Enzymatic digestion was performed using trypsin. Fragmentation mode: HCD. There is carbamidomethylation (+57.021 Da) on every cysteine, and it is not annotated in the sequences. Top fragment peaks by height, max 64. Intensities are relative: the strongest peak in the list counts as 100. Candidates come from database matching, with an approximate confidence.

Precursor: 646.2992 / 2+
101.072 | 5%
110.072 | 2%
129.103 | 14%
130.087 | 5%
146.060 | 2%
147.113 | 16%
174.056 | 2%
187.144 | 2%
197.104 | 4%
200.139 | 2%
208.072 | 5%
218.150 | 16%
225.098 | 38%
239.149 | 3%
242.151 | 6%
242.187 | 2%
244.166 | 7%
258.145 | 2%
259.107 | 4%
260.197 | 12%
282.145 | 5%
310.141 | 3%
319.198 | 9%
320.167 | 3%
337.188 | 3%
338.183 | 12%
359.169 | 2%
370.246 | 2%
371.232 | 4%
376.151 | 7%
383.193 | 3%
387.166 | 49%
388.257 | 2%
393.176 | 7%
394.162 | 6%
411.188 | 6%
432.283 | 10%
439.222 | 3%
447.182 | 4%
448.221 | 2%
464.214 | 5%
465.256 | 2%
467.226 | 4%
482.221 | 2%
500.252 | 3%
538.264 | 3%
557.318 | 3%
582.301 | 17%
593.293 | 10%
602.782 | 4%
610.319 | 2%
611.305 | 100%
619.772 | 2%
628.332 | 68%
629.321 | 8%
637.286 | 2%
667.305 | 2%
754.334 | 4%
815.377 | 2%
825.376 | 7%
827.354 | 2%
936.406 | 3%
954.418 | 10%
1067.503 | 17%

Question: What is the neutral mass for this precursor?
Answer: In daltons, 1290.584, from (m/z − 1.00728) × 2.

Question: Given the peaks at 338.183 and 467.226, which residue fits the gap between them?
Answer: Delta = 129.043; match: glutamate (E) (residue mass 129.043).

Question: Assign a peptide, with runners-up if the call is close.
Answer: SHLEASSDQW[+3.9949]K (probable)

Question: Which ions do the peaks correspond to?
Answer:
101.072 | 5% imm. Q
110.072 | 2% imm. H
129.103 | 14% y1-18
130.087 | 5% y1-17
146.060 | 2% ?
147.113 | 16% y1
174.056 | 2% ?
187.144 | 2% ?
197.104 | 4% a2
200.139 | 2% ?
208.072 | 5% ?
218.150 | 16% ?
225.098 | 38% b2
239.149 | 3% ?
242.151 | 6% ?
242.187 | 2% ?
244.166 | 7% ?
258.145 | 2% ?
259.107 | 4% ?
260.197 | 12% ?
282.145 | 5% ?
310.141 | 3% ?
319.198 | 9% ?
320.167 | 3% ?
337.188 | 3% y2
338.183 | 12% b3
359.169 | 2% ?
370.246 | 2% ?
371.232 | 4% ?
376.151 | 7% ?
383.193 | 3% ?
387.166 | 49% ?
388.257 | 2% ?
393.176 | 7% ?
394.162 | 6% ?
411.188 | 6% ?
432.283 | 10% ?
439.222 | 3% ?
447.182 | 4% ?
448.221 | 2% y3-17
464.214 | 5% ?
465.256 | 2% ?
467.226 | 4% b4
482.221 | 2% ?
500.252 | 3% ?
538.264 | 3% b5
557.318 | 3% ?
582.301 | 17% ?
593.293 | 10% ?
602.782 | 4% y10^2
610.319 | 2% ?
611.305 | 100% ?
619.772 | 2% ?
628.332 | 68% ?
629.321 | 8% ?
637.286 | 2% ?
667.305 | 2% y5
754.334 | 4% y6
815.377 | 2% ?
825.376 | 7% y7
827.354 | 2% b8
936.406 | 3% y8-18
954.418 | 10% y8
1067.503 | 17% y9

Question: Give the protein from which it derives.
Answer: Dystrophin (DMD, P11532), residues 2798 to 2808.

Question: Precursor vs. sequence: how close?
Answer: Using the theoretical m/z of 646.2993, one obtains an error of -0.2 ppm.

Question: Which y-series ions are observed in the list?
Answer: y1, y2, y5, y6, y7, y8, y9 and y10.